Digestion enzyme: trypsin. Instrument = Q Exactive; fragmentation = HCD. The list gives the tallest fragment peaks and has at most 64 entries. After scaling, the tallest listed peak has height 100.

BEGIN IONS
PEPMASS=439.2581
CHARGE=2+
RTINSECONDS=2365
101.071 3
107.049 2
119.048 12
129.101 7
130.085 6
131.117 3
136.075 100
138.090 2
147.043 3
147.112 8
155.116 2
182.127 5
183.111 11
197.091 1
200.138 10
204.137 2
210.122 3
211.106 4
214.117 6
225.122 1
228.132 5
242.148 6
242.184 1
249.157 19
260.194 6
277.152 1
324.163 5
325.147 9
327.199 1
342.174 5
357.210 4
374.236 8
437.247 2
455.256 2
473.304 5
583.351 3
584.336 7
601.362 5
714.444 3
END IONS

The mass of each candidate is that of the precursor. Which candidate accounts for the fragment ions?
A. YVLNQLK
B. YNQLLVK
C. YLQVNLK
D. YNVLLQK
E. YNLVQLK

Option C, YLQVNLK.

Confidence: secure
Interpreted peaks: 147.112 y1, 260.194 y2, 374.236 y3, 473.304 y4, 601.362 y5, 714.444 y6, 277.152 b2, 129.101 y1-H2O, 130.085 y1-NH3, 242.184 y2-H2O, 357.210 y3-NH3, 584.336 y5-NH3, 249.157 a2, 200.138 int QV-CO, 214.117 int VN, 228.132 int QV, 242.148 int LQ, 327.199 int VNL, 342.174 int QVN, 455.256 int LQVN, 101.071 immonium Q, 136.075 immonium Y